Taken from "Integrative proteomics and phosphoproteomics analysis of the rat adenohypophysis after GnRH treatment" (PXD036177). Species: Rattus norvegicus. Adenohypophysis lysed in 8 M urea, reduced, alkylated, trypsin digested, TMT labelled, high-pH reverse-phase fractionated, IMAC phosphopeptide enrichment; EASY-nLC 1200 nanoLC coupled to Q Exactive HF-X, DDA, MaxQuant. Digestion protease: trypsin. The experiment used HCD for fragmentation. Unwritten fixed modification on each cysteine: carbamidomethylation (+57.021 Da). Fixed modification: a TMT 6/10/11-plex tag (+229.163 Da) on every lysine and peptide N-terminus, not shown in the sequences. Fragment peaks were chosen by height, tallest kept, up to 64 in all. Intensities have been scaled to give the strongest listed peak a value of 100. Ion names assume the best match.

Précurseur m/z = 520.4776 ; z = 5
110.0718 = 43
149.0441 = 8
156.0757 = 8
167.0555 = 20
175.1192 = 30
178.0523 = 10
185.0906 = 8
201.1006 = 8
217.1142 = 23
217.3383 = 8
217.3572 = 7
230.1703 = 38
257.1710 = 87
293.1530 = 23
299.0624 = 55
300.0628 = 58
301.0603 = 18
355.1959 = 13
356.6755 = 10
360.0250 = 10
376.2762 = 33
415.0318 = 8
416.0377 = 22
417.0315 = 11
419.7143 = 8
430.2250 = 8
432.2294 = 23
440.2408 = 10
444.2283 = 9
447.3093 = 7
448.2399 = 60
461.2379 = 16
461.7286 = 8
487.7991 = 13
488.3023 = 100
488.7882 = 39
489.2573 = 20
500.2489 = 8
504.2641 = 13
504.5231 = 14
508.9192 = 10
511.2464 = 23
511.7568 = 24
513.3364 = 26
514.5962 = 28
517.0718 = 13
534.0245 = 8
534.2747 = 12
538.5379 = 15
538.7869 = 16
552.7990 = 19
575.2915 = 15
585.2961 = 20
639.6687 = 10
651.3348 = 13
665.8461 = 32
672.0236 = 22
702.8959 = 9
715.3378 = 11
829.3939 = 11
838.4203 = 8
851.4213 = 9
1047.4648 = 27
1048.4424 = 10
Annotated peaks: {"Imm-H": 110.0718, "y1": 175.1192, "cleaved tag": 230.1703, "b2^2+": 293.1530, "y9^3+": 444.2283, "b1": 448.2399, "p-17^5+": 517.0718, "y7^2+": 552.7990, "b2": 585.2961, "y12^3+": 639.6687, "y9^2+": 665.8461, "y13^3+": 672.0236}
Proposed peptide: W[Dioxidation]HPDKNPENKEEAER
Confidence: possible, 40%
Alternative assignments: n/a